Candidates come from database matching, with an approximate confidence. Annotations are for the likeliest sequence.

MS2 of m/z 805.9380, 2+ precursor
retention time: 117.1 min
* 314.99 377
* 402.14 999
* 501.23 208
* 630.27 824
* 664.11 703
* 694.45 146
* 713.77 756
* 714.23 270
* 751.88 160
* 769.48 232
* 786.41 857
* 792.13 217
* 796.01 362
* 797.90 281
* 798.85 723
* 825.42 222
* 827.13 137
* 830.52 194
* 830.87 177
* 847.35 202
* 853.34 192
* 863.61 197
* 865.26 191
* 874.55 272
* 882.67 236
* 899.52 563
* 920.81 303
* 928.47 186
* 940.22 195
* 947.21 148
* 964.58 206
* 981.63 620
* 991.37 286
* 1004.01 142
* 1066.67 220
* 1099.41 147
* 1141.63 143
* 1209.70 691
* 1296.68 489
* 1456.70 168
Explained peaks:
- y3, 314.99
- y4, 402.14
- y5, 501.23
- y6, 630.27
- y12 2+, 664.11
- b6-H2O, 694.45
- y13 2+, 713.77
- y8-NH3, 769.48
- y8, 786.41
- b7, 825.42
- b8 or y9-NH3, 882.67
- y9, 899.52
- b9-NH3, 964.58
- b9, 981.63
- y11, 1141.63
- b11, 1209.70
- b12, 1296.68
Suggested sequence: AIVWNQLGVEVSPAK
Estimated confidence: 99%
Modified residues: none; Chemical formula: C74H119N19O21; Calculated monoisotopic mass: 1609.8828 Da; Bonds covered: 9 of 14; Protein: Fusion protein: glycine cleavage T-protein and glycine hydroxymethyltransferase (TOL2_C39830, K0NPS0); Neutral mass: 1609.861 Da; Order not shown by the fragments: A1-I2, N5-Q6, G8-V9, P13-K15

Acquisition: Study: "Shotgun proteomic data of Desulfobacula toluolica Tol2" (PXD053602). Organism(s): Desulfobacula toluolica Tol2. Cell pellets lysed in urea/thiourea buffer, reduced, alkylated, trypsin digested in solution; 1 µg peptides separated by nanoLC (25 cm C18, 240-min gradient) and analysed on an amaZon speed ETD ion trap, positive mode, top-20 MS/MS. Experimental condition: strain: Tol2; material: cells. Digestion enzyme: trypsin. Spectrometer: Bruker Daltonics amaZon series. Fragment masses are of low resolution, good to about 0.5 m/z.